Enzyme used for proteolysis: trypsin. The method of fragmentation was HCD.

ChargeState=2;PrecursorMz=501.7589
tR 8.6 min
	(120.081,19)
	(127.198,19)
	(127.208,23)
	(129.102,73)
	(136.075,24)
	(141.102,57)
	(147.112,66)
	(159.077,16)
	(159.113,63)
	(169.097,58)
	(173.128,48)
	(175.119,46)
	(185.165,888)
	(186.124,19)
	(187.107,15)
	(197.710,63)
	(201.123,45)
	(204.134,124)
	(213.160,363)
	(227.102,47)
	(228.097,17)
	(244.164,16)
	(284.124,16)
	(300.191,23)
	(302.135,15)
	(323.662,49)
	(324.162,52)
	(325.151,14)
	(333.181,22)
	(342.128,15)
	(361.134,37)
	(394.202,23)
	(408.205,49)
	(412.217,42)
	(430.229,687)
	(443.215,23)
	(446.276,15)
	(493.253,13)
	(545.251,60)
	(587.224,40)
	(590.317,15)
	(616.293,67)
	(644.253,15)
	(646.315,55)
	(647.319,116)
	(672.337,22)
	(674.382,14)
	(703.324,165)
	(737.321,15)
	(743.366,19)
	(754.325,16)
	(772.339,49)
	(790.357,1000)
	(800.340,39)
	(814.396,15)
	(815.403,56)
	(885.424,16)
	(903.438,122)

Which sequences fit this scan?
VLSSADPEGK, 99%

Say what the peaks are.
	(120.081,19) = n/a
	(127.198,19) = n/a
	(127.208,23) = n/a
	(129.102,73) = y1-H2O
	(136.075,24) = n/a
	(141.102,57) = n/a
	(147.112,66) = y1
	(159.077,16) = int(SA)
	(159.113,63) = n/a
	(169.097,58) = n/a
	(173.128,48) = int(LS-CO)
	(175.119,46) = n/a
	(185.165,888) = a2
	(186.124,19) = y2-H2O
	(187.107,15) = y2-NH3
	(197.710,63) = n/a
	(201.123,45) = int(LS)
	(204.134,124) = y2
	(213.160,363) = b2
	(227.102,47) = int(PE)
	(228.097,17) = n/a
	(244.164,16) = n/a
	(284.124,16) = int(ADP)
	(300.191,23) = b3
	(302.135,15) = n/a
	(323.662,49) = n/a
	(324.162,52) = n/a
	(325.151,14) = n/a
	(333.181,22) = n/a
	(342.128,15) = int(DPE)
	(361.134,37) = int(SSAD)
	(394.202,23) = n/a
	(408.205,49) = n/a
	(412.217,42) = y4-H2O
	(430.229,687) = y4
	(443.215,23) = y9-H2O++
	(446.276,15) = n/a
	(493.253,13) = n/a
	(545.251,60) = y5
	(587.224,40) = n/a
	(590.317,15) = n/a
	(616.293,67) = y6
	(644.253,15) = n/a
	(646.315,55) = n/a
	(647.319,116) = n/a
	(672.337,22) = n/a
	(674.382,14) = n/a
	(703.324,165) = y7
	(737.321,15) = n/a
	(743.366,19) = n/a
	(754.325,16) = n/a
	(772.339,49) = y8-H2O
	(790.357,1000) = y8
	(800.340,39) = n/a
	(814.396,15) = n/a
	(815.403,56) = n/a
	(885.424,16) = y9-H2O
	(903.438,122) = y9

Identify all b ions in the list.
b2 and b3.

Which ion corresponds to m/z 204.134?
The peak at m/z 204.134 is the ion y2, which here means the last 2 residues (GK), charge 1+.

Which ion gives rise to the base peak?
At m/z 790.357 the ion is y8, which denotes the last 8 residues (SSADPEGK), charge 1+.

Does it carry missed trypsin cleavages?
Missed cleavages: none.